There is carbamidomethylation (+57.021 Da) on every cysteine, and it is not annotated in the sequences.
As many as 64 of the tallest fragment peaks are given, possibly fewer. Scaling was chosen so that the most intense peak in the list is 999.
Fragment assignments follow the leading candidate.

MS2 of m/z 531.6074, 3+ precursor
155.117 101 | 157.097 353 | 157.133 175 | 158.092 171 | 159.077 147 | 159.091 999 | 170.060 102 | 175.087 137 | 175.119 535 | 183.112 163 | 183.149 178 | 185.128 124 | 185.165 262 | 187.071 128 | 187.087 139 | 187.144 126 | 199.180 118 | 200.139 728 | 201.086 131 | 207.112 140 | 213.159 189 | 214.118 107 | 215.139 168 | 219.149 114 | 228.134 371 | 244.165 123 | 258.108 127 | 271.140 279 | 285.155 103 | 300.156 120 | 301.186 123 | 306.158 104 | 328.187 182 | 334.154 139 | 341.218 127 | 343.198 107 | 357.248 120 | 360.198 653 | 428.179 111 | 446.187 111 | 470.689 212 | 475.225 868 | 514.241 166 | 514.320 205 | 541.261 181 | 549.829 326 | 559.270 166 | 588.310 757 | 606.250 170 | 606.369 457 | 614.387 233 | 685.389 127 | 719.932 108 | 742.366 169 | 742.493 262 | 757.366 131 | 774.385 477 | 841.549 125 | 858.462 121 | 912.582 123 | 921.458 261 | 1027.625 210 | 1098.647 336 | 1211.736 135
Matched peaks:
175.119 → y1
360.198 → y3
475.225 → y4
588.310 → y5
774.385 → y6
921.458 → y7
215.139 → b2
559.270 → b6
158.092 → y1-NH3
757.366 → y6-NH3
541.261 → b6-H2O
187.144 → a2
244.165 → a3
300.156 → internal LDA
159.091 → immonium W
Matches:
1. LTGSEAIFWLDANR: 99%
Mods: none | Calculated mass: 1591.7995 Da | Mass error: +0.6 ppm | Share of listed intensity explained: 39% | Bond coverage: 8 of 13 | Observed mass: 1591.800 Da | Residues the ladder does not order: L1-T2, G3-A6, A12-N13
Another precursor seems to contribute: GVNILADAVKVTLGPK (3+), giving b2 157.097, b3 271.140, y3 301.186, y6 614.387, y8 841.549, y9 912.582, y11 1098.647, y12 1211.736

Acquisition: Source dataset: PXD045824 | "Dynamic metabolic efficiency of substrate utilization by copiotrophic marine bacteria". The study covers Alteromonas macleodii and Ruegeria pomeroyi DSS-3. Sample details: strain: DSS-3; material: cells; medium: glucose + acetate. The proteins were cleaved with trypsin. The instrument was Orbitrap Fusion.